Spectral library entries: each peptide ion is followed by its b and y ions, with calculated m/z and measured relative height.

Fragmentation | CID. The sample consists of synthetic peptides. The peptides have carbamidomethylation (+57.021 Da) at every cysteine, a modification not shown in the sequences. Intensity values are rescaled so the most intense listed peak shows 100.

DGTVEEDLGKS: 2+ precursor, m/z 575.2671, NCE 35
234.145; 5 <y2>
274.103; 19 <b3>
291.166; 19 <y3>
373.172; 19 <b4>
404.250; 14 <y4>
438.719; 3 <y8 2+>
489.243; 8 <y9 2+>
502.214; 24 <b5>
517.754; 5 <y10 2+>
519.277; 32 <y5>
522.746; 100 <b10 2+>
631.257; 30 <b6>
648.320; 27 <y6>
746.284; 14 <b7>
777.362; 81 <y7>
859.368; 41 <b8>
876.431; 38 <y8>
916.389; 35 <b9>
977.479; 3 <y9>
1044.484; 11 <b10>

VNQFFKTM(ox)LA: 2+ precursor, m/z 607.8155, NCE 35
203.139; 8 <y2>
214.119; 13 <b2>
342.177; 28 <b3>
350.174; 5 <y3>
363.696; 2 <y6 2+>
433.232; 2 <b7 2+>
451.222; 20 <y4>
489.246; 42 <b4>
501.260; 35 <y8 2+>
506.750; 13 <b8 2+>
558.281; 33 <y9 2+>
563.292; 76 <b9 2+>
579.317; 52 <y5>
636.314; 41 <b5>
726.385; 100 <y6>
764.409; 11 <b6>
865.457; 8 <b7>
873.454; 86 <y7>
1001.512; 36 <y8>
1012.492; 33 <b8>
1115.555; 2 <y9>

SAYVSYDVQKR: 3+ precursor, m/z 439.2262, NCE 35
159.076; 6 <b2>
322.140; 4 <b3>
404.719; 2 <y6 2+>
421.208; 2 <b4>
448.235; 8 <y7 2+>
497.769; 14 <y8 2+>
508.240; 2 <b5>
579.301; 100 <y9 2+>
614.820; 1 <y10 2+>

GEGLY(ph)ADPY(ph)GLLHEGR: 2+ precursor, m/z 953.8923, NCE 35
357.177; 3 <b4>
361.183; 3 <y3>
498.242; 11 <y4>
561.261; 6 <y9 2+>
600.207; 12 <b5>
611.326; 6 <y5>
618.774; 2 <y10 2+>
654.293; 2 <y11 2+>
671.244; 4 <b6>
724.410; 3 <y6>
773.804; 3 <b13 2+>
775.807; 13 <y12 2+>
781.432; 11 <y7>
786.271; 39 <b7>
832.349; 5 <y13 2+>
838.326; 5 <b14 2+>
860.860; 28 <y14 2+>
866.836; 4 <b15 2+>
883.323; 8 <b8>
925.382; 13 <y15 2+>
1024.461; 4 <y8>
1121.514; 100 <y9>
1126.353; 5 <b9>
1183.375; 2 <b10>
1236.541; 14 <y10>
1296.458; 3 <b11>
1307.578; 11 <y11>
1409.543; 4 <b12>
1546.602; 4 <b13>
1550.608; 2 <y12>
1675.644; 3 <b14>
1732.666; 1 <b15>

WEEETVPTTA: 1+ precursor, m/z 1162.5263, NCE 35
389.203; 10 <y4>
445.172; 9 <b3>
488.271; 3 <y5>
574.214; 12 <b4>
675.262; 3 <b5>
774.330; 100 <b6>
847.404; 2 <y8>
1073.479; 8 <b9>

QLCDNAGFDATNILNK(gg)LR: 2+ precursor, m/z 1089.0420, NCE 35
402.181; 2 <b3>
517.208; 3 <b4>
530.341; 25 <y3>
631.250; 3 <b5>
644.384; 78 <y4>
702.288; 4 <b6>
738.402; 3 <y12 2+>
757.468; 100 <y5>
759.309; 5 <b7>
773.920; 10 <y13 2+>
830.942; 23 <y14 2+>
870.552; 31 <y6>
888.455; 12 <y15 2+>
906.377; 5 <b8>
968.471; 16 <y16 2+>
984.595; 51 <y7>
1001.986; 2 <b17 2+>
1021.404; 11 <b9>
1025.013; 11 <y17 2+>
1085.643; 3 <y8>
1156.680; 78 <y9>
1193.489; 2 <b11>
1271.707; 68 <y10>
1307.532; 2 <b12>
1418.775; 21 <y11>
1420.616; 7 <b13>
1475.797; 72 <y12>
1533.700; 5 <b14>
1546.834; 20 <y13>
1647.743; 2 <b15>
1660.877; 19 <y14>
1775.903; 6 <y15>
1889.881; 3 <b16>
1935.934; 3 <y16>

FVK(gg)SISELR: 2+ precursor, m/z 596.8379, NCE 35
175.119; 3 <y1>
247.144; 5 <b2>
288.203; 21 <y2>
352.701; 1 <y6 2+>
417.246; 10 <y3>
473.769; 100 <y7 2+>
489.282; 46 <b3>
504.278; 31 <y4>
523.304; 10 <y8 2+>
576.314; 9 <b4>
617.362; 17 <y5>
689.398; 11 <b5>
704.394; 78 <y6>
776.430; 4 <b6>
905.473; 9 <b7>
946.532; 34 <y7>
1018.557; 9 <b8>
1045.600; 2 <y8>